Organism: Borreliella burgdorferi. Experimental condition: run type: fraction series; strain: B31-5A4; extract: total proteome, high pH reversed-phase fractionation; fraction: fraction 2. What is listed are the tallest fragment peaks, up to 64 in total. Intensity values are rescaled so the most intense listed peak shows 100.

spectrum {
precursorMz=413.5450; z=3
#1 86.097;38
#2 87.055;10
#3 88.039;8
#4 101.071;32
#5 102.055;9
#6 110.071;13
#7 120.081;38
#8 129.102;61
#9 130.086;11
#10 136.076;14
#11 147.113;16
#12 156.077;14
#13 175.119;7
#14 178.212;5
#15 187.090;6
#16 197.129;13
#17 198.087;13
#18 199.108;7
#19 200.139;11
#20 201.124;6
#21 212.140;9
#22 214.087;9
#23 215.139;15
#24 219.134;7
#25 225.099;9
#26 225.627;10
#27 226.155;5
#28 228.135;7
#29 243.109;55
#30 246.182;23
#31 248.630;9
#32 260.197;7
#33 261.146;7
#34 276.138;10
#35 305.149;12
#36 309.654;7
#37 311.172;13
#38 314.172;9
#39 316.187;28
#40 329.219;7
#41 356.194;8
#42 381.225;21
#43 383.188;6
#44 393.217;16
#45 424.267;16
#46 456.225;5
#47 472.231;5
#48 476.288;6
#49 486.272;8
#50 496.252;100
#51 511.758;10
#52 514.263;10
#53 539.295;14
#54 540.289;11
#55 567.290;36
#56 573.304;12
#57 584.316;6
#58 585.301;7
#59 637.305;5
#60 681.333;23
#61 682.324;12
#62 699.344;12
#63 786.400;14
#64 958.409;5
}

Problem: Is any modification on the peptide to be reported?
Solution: Yes, the following: oxidation on M8.

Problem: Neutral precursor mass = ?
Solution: Neutral mass = 3 × (m/z − 1.00728) = 1237.613 Da.

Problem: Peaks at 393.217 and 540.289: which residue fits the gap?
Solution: Peak-to-peak difference 147.072; matches phenylalanine (F), residue mass 147.068.

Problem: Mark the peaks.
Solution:
246.182 y2
393.217 y3
540.289 y4
514.263 b4
585.301 b5
699.344 b6
329.219 y3-64
476.288 y4-64
637.305 y5-17
381.225 b3-18
496.252 b4-18
248.630 b4-18^2
567.290 b5-18
681.333 b6-18
682.324 b6-17
102.055 a1
215.139 a2
486.272 a4
276.138 internal M(ox)K
86.097 immonium L/I
87.055 immonium N
88.039 immonium D
120.081 immonium F

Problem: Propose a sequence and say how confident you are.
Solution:
#1 ELRDANFM(ox)KV 99%